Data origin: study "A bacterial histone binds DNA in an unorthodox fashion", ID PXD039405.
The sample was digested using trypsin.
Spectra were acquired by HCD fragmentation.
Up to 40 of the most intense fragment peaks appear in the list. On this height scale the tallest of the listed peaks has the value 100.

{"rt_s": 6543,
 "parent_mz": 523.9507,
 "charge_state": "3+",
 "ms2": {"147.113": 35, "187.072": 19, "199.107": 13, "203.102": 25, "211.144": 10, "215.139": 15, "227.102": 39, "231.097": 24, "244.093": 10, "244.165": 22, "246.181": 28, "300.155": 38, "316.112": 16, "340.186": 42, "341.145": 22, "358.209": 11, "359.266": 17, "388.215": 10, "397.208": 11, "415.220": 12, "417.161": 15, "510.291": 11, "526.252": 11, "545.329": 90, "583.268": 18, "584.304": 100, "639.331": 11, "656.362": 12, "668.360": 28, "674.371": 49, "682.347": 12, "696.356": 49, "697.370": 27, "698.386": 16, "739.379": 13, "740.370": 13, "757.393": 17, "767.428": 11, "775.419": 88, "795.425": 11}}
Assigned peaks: y1 147.113; y2 246.181; y3 359.266; y5 545.329; y6 674.371; y7 775.419; y7^2+ 388.215; b2 211.144; b3 340.186; b5 510.291; b6 639.331; b7 696.356; b8 795.425; y6-H2O 656.362; a7 668.360; a8 767.428; internal-GE 187.072; internal-PE-CO 199.107; internal-TE-CO 203.102; internal-PE 227.102; internal-TE 231.097; internal-GEG 244.093; internal-ELG 300.155; internal-EGE 316.112; internal-PELG 397.208; internal-TEGE 417.161; internal-PELGE 526.252; internal-PELGEG 583.268
Assignment: LPELGEGVTEGELVK 99%
Modified residues: none; Calculated mass: 1568.8298 Da; Error: +0.3 ppm; Explained intensity: 73%; Bond coverage: 11 of 14